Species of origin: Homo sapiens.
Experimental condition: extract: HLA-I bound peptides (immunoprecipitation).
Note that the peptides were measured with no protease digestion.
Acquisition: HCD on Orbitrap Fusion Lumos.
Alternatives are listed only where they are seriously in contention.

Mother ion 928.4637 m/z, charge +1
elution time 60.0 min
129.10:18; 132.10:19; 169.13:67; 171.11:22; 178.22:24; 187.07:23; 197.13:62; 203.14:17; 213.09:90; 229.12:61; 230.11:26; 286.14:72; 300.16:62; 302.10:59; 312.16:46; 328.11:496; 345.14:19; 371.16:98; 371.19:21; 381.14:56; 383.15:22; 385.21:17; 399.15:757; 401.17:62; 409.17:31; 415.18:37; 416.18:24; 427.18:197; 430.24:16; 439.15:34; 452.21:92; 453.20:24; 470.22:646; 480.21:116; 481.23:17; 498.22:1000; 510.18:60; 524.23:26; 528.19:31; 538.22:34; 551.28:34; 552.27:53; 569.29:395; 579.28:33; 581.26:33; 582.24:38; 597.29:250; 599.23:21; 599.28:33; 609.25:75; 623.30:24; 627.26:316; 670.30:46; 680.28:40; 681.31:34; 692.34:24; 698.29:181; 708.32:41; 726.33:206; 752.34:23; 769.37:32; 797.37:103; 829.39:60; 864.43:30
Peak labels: b5 = 498.22, internal PDDA = 399.15, a5 = 470.22, internal PDD = 328.11, a6 = 569.29, internal PDDAVE = 627.26, b6 = 597.29, b7 = 726.33, b4 = 427.18, b5-H2O = 480.21, b8 = 797.37, internal DAV = 286.14, a2 = 169.13, b2 = 197.13, internal AVE = 300.16, internal DDAV = 401.17, y8 = 829.39, internal DDA = 302.10, b3 = 312.16, b7-H2O = 708.32, internal DAVE = 415.18, b6-H2O = 579.28, a8 = 769.37, b4-H2O = 409.17, internal AVEA = 371.19, y1 = 132.10, y2 = 203.14
Call: VPDDAVEAL (confidence 99%)
Precursor error: +1.6 ppm
Bonds covered: 8 of 8
From protein: Calpastatin (CAST, P20810)
Residues: 429-437
Organism: Homo sapiens